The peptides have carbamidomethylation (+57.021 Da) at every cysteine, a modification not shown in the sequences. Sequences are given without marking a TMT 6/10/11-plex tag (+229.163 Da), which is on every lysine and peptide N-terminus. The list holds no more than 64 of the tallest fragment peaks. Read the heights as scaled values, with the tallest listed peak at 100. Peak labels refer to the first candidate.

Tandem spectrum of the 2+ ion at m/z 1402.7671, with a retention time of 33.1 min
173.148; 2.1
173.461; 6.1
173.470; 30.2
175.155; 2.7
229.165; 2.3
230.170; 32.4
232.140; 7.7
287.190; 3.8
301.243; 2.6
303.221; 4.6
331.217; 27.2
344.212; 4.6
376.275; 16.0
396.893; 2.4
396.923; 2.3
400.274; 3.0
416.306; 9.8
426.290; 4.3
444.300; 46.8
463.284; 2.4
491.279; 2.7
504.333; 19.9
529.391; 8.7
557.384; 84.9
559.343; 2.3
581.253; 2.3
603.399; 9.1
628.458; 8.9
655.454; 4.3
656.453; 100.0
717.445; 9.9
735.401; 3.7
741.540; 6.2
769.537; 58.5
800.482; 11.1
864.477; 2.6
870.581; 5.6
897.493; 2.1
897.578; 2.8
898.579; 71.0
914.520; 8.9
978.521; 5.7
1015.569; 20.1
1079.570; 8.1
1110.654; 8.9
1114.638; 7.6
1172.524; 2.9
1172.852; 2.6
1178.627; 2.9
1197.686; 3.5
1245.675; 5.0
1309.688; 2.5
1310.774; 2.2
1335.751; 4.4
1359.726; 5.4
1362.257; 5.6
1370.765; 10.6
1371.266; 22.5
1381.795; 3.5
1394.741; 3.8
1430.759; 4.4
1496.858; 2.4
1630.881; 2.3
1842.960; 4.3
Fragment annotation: cleaved tag (230.170), a1 (303.221), b1 (331.217), y1 (376.275), a2 (416.306), b2-H2O (426.290), b2 (444.300), y2 (504.333), a3 (529.391), b3 (557.384), y3 (603.399), a4 (628.458), b4 (656.453), y4 (717.445), a5 (741.540), b5 (769.537), y5-CH4SO (800.482), y5 (864.477), a6 (870.581), b6 (898.579), y6-CH4SO (914.520), y6 (978.521), y7-CH4SO (1015.569), y7 (1079.570), b8 (1110.654), y8-CH4SO (1114.638), y8 (1178.627), b9 (1197.686), y9-CH4SO (1245.675), y9 (1309.688), b10 (1310.774), y10-CH4SO (1359.726), precursor-CH4SO^2 (1370.765), precursor-CH4SO^2 13C (1371.266), y11-CH4SO (1430.759), y13-CH4SO (1630.881), y15-CH4SO (1842.960)
First choice: TILVIEPDSLANMVTNM[+15.9949]NVQK
Match confidence: 99%
Molecular formula: C116[13C]8H212N28[15N]2O38S2
Intensity explained: 85%
Bond coverage: 18 of 20
Protein: Glucanase (CTHT_0050750, G0SD43)
Residues: 245-265
Species: Chaetomium thermophilum
Measured neutral mass: 2803.520 Da
Residues the ladder does not order: P7-D8, A11-N12

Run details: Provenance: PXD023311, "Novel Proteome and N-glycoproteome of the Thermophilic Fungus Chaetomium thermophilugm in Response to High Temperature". Organism: Thermochaetoides thermophila. Conditions of this sample: strain: CGMCC 3.17990; material: mycelium; medium: CCM medium; time: 3 days growth; temperature: 30, 50 and 55 °C mixed in one TMT set; fraction: 15. The protein sample was treated with trypsin for digestion. Measured on Q Exactive Plus (HCD).